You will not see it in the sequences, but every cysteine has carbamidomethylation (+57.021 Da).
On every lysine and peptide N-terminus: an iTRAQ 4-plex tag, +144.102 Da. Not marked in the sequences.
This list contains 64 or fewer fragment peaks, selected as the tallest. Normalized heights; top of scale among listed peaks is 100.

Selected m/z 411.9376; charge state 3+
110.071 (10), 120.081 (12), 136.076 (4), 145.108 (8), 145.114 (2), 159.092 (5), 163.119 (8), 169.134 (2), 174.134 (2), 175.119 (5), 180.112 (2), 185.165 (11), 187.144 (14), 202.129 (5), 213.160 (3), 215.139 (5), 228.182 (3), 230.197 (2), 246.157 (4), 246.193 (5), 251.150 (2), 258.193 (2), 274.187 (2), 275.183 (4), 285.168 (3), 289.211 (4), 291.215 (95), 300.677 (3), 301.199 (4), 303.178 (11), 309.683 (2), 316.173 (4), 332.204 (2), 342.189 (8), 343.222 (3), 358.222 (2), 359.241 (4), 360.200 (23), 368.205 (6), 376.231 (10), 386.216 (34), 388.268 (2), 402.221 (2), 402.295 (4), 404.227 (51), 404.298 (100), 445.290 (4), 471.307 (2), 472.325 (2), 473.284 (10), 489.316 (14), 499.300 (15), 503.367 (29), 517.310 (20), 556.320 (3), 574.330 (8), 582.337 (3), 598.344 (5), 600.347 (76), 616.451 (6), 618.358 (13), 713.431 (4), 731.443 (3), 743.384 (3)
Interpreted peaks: 291.22 [y1]; 404.30 [y2]; 503.37 [y3]; 616.45 [y4]; 202.13 [b1]; 303.18 [b2]; 404.23 [b3]; 517.31 [b4]; 618.36 [b5]; 731.44 [b6]; 274.19 [y1-NH3]; 285.17 [b2-H2O]; 386.22 [b3-H2O]; 499.30 [b4-H2O]; 600.35 [b5-H2O]; 713.43 [b6-H2O]; 174.13 [a1]; 275.18 [a2]; 376.23 [a3]; 489.32 [a4]; 185.17 [internal LV-CO]; 187.14 [internal TI-CO]; 213.16 [internal LV]; 215.14 [internal TI]; 145.11 [cleaved tag]
Rank 1: GTTITLVLK (99%)
Modifications: only the fixed ones
Share of listed intensity explained: 75%
Taxon: Mus musculus
Neutral mass: 1232.791 Da
Residues the ladder does not order: none

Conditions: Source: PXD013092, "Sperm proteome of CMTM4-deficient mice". Sampled organism(s): Mus musculus. The peptides come from proteins digested with trypsin. Instrument: Q Exactive.